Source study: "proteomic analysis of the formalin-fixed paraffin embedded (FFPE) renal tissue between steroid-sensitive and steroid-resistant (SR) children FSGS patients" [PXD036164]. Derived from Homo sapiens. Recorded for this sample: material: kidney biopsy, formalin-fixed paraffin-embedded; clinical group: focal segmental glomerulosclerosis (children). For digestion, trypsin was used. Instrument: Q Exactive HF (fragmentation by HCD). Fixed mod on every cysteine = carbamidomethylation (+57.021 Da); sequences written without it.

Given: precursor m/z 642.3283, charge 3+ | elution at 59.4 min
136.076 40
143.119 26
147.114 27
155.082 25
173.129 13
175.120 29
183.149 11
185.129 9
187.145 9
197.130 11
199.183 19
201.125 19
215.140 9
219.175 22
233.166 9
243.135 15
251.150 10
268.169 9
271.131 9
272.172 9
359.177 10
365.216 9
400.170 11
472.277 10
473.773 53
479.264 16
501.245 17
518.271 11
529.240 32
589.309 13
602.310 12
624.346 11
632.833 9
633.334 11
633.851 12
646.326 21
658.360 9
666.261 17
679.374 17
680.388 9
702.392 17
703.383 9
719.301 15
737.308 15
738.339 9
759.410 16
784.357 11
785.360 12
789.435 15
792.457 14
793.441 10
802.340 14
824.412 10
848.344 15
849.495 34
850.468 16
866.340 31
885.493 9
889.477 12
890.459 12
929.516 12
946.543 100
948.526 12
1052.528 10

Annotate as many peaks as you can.
y9 = 946.543; y9++ = 473.773; y8 = 849.495; b9 = 866.340; y1 = 147.114; y2-NH3 = 201.125; y6 = 679.374; b7 = 666.261; y4 = 479.264; b9-H2O = 848.344; b8 = 737.308; y7 = 792.457; b9-CH4SO = 802.340; y9-NH3 = 929.516; y3 = 365.216; internal IPG = 268.169

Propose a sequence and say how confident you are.
  SM[+15.9949]M[+15.9949]GGGLAEIPGLSINFAK, secure
Probable co-eluting peptide: KEEELFLYLLQSGQAR, charge 3, m/z 642.02; its peaks: y1 = 175.120; y5 = 518.271; y6 = 646.326; y7 = 759.410; b8 = 1052.528